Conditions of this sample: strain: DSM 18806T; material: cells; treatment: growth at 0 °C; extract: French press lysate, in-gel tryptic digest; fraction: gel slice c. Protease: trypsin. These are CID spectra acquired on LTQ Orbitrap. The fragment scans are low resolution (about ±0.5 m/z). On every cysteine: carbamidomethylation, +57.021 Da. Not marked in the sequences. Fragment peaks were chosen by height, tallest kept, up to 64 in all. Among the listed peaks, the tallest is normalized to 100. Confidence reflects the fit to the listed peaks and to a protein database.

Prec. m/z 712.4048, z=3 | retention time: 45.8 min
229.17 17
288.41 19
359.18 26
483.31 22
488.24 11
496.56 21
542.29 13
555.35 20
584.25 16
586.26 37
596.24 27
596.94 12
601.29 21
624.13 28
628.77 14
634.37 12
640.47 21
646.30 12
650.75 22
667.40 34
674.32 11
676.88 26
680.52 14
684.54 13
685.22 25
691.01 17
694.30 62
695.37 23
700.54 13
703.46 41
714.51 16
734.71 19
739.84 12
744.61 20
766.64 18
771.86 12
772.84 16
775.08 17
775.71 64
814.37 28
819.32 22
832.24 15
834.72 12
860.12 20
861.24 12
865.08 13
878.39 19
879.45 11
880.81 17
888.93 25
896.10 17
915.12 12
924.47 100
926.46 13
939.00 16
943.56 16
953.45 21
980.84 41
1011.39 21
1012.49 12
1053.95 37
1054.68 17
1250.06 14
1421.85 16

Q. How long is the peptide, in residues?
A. The peptide has 19 residues.

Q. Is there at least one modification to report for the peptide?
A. The answer is no.

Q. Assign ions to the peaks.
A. 359.18 is y3; 586.26 is y5; 685.22 is y6; 814.37 is y7; 943.56 is y8; 555.35 is b5; 878.39 is b8; 596.94 is b11^2+; 775.71 is b14^2+; 888.93 is b16^2+; 924.47 is b17^2+; 980.84 is b18^2+; 667.40 is y6-H2O; 926.46 is y8-NH3; 634.37 is b6-H2O; 879.45 is b8 isotope

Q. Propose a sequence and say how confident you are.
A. EIGRVPLLNAEEEVNLALR - 99%

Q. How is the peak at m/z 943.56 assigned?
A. m/z: 943.56 | Ion: y8 | Description: the last 8 residues (EEVNLALR), charge 1+